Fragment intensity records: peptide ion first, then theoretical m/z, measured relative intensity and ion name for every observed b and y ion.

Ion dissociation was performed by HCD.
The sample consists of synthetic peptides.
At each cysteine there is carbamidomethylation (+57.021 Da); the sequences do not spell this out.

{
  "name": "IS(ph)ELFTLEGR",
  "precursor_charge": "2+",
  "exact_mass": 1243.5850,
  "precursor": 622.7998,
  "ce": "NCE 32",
  "mass_to_charge": [175.119, 232.140, 281.090, 361.183, 361.695, 410.132, 474.267, 523.216, 575.315, 722.383, 835.467, 964.510, 1131.508],
  "int": [8, 21, 5, 15, 2, 7, 21, 1, 64, 100, 37, 17, 9],
  "ion": ["y1", "y2", "b2", "y3", "y6^2", "b3", "y4", "b4", "y5", "y6", "y7", "y8", "y9"]
}

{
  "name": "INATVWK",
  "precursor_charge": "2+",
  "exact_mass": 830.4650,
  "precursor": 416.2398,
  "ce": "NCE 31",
  "mass_to_charge": [147.113, 228.134, 299.171, 333.192, 432.261, 533.308, 604.345, 718.388],
  "int": [22, 25, 3, 100, 23, 20, 44, 70],
  "ion": ["y1", "b2", "b3", "y2", "y3", "y4", "y5", "y6"]
}

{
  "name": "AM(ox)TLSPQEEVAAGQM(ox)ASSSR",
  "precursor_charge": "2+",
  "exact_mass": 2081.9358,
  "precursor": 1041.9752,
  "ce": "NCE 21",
  "mass_to_charge": [320.127, 349.183, 433.212, 436.215, 507.252, 520.244, 654.288, 782.346, 825.873, 839.368, 874.398, 882.415, 910.405, 932.939, 981.442, 1003.440, 1080.510, 1102.509, 1173.546, 1209.553, 1244.583, 1338.595, 1563.707, 1650.739],
  "int": [17, 17, 25, 8, 8, 42, 17, 67, 25, 67, 8, 8, 50, 33, 67, 8, 17, 33, 25, 17, 33, 8, 100, 42],
  "ion": ["b3", "y3", "b4", "y4", "y5", "b5", "y6", "y7", "y16^2", "y8", "b8", "y17^2", "y9", "y18^2", "y10", "b9", "y11", "b10", "b11", "y12", "b12", "y13", "y15", "y16"]
}

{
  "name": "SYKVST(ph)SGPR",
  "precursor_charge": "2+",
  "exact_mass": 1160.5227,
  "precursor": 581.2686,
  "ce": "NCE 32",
  "mass_to_charge": [175.119, 251.103, 272.172, 329.193, 379.198, 416.225, 456.221, 478.266, 537.753, 565.298, 684.271, 783.340, 911.435],
  "int": [8, 19, 19, 23, 28, 63, 97, 100, 13, 14, 52, 97, 48],
  "ion": ["y1", "b2", "y2", "y3", "b3", "y4", "y8^2", "b4", "y9^2", "b5", "y6", "y7", "y8"]
}

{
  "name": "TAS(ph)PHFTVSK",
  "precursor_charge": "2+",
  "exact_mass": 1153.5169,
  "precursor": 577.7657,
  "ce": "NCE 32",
  "mass_to_charge": [147.113, 173.092, 234.145, 333.213, 340.090, 359.698, 408.224, 434.261, 491.723, 574.202, 581.329, 718.388, 815.441, 822.318, 921.387, 982.439, 1008.419],
  "int": [54, 25, 88, 13, 11, 27, 100, 12, 7, 4, 82, 32, 90, 3, 2, 3, 1],
  "ion": ["y1", "b2", "y2", "y3", "b3", "y6^2", "y7^2", "y4", "y8^2", "b5", "y5", "y6", "y7", "b7", "b8", "y8", "b9"]
}

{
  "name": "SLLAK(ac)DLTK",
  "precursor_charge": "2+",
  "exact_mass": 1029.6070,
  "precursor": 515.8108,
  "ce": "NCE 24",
  "mass_to_charge": [147.113, 201.123, 248.160, 314.207, 361.245, 385.245, 415.753, 472.295, 476.271, 555.350, 646.377, 717.414, 830.498, 884.509],
  "int": [13, 60, 4, 18, 1, 5, 71, 4, 6, 1, 28, 74, 100, 1],
  "ion": ["y1", "b2", "y2", "b3", "y3", "b4", "y7^2", "y8^2", "y4", "b5", "y5", "y6", "y7", "b8"]
}

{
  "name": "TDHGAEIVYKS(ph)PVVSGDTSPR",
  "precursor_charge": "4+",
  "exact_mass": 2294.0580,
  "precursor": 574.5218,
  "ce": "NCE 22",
  "mass_to_charge": [217.082, 272.172, 288.143, 316.654, 359.204, 360.170, 362.667, 409.704, 412.201, 460.251, 493.229, 526.252, 555.262, 562.282, 575.278, 611.242, 632.300, 641.279, 646.294, 689.806, 719.332, 724.326, 736.843, 739.340, 786.377, 788.874, 818.400, 823.394, 832.390, 860.901, 918.414],
  "int": [2, 3, 1, 2, 12, 31, 5, 16, 6, 17, 4, 10, 11, 3, 100, 9, 33, 4, 4, 7, 59, 21, 13, 86, 8, 37, 12, 10, 6, 2, 6],
  "ion": ["b2", "y2", "y5^2", "y6^2", "y3", "y7^2", "b7^2", "y8^2", "b8^2", "y4", "b13^3", "b14^3", "b15^3", "y15^3", "y5", "b6", "y6", "b11^2", "b18^3", "b12^2", "y7", "b7", "y13^2", "b13^2", "y14^2", "b14^2", "y8", "b8", "b15^2", "b16^2", "b17^2"]
}

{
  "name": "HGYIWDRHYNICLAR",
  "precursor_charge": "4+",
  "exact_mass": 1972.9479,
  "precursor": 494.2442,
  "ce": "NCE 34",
  "mass_to_charge": [175.119, 195.088, 246.156, 260.139, 355.839, 358.151, 359.240, 410.193, 448.207, 464.725, 471.235, 485.902, 519.271, 533.254, 601.814, 614.786, 632.355, 659.328, 671.807, 728.349, 746.398, 752.367, 772.341, 928.442],
  "int": [34, 21, 22, 3, 2, 17, 47, 2, 34, 15, 26, 8, 100, 46, 6, 15, 23, 8, 48, 6, 10, 9, 3, 9],
  "ion": ["y1", "b2", "y2", "y4^2", "b8^3", "b3", "y3", "b9^3", "b10^3", "b7^2", "b4", "b11^3", "y4", "b8^2", "y9^2", "b9^2", "y5", "y10^2", "b10^2", "b11^2", "y6", "y11^2", "b6", "b7"]
}